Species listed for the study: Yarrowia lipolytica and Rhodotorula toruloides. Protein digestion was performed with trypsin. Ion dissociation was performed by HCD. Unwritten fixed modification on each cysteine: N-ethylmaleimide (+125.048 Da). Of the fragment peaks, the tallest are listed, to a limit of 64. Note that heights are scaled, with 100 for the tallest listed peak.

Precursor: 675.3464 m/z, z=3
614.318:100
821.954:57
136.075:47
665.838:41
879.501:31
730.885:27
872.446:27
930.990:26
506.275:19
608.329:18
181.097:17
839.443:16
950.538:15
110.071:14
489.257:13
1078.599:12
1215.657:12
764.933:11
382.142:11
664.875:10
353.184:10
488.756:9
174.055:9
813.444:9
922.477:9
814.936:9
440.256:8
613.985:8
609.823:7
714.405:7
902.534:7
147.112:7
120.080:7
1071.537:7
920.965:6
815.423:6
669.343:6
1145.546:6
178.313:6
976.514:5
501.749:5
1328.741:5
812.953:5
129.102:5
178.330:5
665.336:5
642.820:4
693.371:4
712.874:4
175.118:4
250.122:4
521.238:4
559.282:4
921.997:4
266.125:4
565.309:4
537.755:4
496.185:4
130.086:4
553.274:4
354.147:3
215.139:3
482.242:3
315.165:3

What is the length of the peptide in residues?
It contains 16 residues.

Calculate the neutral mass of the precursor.
Multiplying (m/z − 1.00728) by 3 gives a neutral mass of 2023.017 Da.

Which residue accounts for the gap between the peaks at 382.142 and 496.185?
A gap of 114.043 fits asparagine (N), residue mass 114.043.

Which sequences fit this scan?
YW(diox)NTVIHQAPFFEVIK [0.90]

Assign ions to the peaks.
y1 at 147.112; y7 at 879.501; y7^2 at 440.256; y8 at 950.538; y9 at 1078.599; y10 at 1215.657; y10^2 at 608.329; y11 at 1328.741; y11^2 at 664.875; y12^2 at 714.405; y13^2 at 764.933; y14^2 at 821.954; y15^2 at 930.990; b2 at 382.142; b3 at 496.185; b8^2 at 537.755; b9 at 1145.546; y1-18 at 129.102; y1-17 at 130.086; y14-18^2 at 812.953; y14-17^2 at 813.444; y15-17^2 at 922.477; a2 at 354.147; prec-18^3 at 669.343; int(HQ) at 266.125; int(NTV) at 315.165; int(PFFE) at 521.238; Imm-H at 110.071; Imm-F at 120.080; Imm-Y at 136.075

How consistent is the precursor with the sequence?
Error in ppm: -1.5 (calculated m/z 675.3474).